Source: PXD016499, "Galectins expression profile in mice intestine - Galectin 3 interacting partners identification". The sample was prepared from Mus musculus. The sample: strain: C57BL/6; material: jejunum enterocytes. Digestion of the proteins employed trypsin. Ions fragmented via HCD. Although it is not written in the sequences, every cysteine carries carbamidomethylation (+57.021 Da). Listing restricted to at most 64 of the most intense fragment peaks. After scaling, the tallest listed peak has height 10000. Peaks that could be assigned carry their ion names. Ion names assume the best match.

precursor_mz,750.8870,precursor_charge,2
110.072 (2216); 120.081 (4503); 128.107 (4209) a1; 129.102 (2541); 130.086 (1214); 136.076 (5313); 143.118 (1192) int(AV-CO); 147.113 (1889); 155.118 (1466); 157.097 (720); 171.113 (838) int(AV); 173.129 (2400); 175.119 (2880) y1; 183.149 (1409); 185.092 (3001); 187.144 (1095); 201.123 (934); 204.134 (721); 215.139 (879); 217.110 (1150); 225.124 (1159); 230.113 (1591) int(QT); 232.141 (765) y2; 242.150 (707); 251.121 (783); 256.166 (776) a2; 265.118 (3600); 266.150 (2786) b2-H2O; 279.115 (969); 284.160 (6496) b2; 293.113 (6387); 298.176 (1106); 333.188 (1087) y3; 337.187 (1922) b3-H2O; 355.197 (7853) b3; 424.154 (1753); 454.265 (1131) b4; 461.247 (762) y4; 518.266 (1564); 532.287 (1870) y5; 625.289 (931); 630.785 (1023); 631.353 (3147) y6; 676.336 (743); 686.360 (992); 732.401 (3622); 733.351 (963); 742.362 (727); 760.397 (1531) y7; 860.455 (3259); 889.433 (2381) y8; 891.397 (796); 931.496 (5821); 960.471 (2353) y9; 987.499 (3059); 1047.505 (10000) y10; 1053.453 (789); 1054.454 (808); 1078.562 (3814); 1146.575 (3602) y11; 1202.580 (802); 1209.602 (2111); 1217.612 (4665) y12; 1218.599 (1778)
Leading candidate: (ac)-LQAVSAEEVAQTGR
Confidence: likely
Also possible: none close